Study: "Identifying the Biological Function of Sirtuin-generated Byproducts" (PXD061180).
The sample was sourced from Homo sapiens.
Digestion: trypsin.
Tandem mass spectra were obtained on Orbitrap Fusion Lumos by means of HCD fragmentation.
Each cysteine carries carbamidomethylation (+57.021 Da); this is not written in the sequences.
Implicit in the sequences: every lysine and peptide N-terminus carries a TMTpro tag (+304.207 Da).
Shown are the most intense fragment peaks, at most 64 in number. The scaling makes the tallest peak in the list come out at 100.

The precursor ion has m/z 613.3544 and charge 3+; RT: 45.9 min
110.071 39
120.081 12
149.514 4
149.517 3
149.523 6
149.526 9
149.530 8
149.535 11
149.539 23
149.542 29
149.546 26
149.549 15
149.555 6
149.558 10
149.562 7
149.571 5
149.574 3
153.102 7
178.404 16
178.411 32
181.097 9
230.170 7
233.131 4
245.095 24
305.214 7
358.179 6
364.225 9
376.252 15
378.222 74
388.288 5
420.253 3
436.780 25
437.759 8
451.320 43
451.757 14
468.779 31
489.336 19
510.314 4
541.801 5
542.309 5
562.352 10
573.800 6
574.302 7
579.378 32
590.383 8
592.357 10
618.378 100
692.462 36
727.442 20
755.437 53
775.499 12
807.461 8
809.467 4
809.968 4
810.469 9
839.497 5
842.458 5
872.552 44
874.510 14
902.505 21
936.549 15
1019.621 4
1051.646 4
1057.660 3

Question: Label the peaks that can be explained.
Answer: 451.320 = y1 +K, 579.378 = y2 +Q, 692.462 = y3 +L, 839.497 = y4 +M(+15.99), 420.253 = y4++, 936.549 = y5 +P, 468.779 = y5++, 542.309 = y6++ +F, 376.252 = b1 +A, 489.336 = b2 +L, 618.378 = b3 +E, 755.437 = b4 +H, 378.222 = b4++, 902.505 = b5 +F, 451.757 = b5++, 573.800 = b7++ +PM(+15.99), 562.352 = y2-NH3, 775.499 = y4-CH4SO, 872.552 = y5-CH4SO, 436.780 = y5-CH4SO++, 1019.621 = y6-CH4SO, 510.314 = y6-CH4SO++, 590.383 = a3, 727.442 = a4, 874.510 = a5, 245.095 = internal-PM(+15.99), 358.179 = internal-PM(+15.99)L, 110.071 = imm. H, 120.081 = imm. F, 305.214 = intact tag, 574.302 = b7++ M+1

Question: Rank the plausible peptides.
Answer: ALEHFPM(+15.99)LQK 0.99

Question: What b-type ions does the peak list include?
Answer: b1, b2, b3, b4, b5 and b7.

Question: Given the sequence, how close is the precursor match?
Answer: Error in ppm: -0.2 (calculated m/z 613.3545).

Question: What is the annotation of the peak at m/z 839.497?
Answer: mz=839.497; ion=y4; description=the last 4 residues (MLQK), charge 1+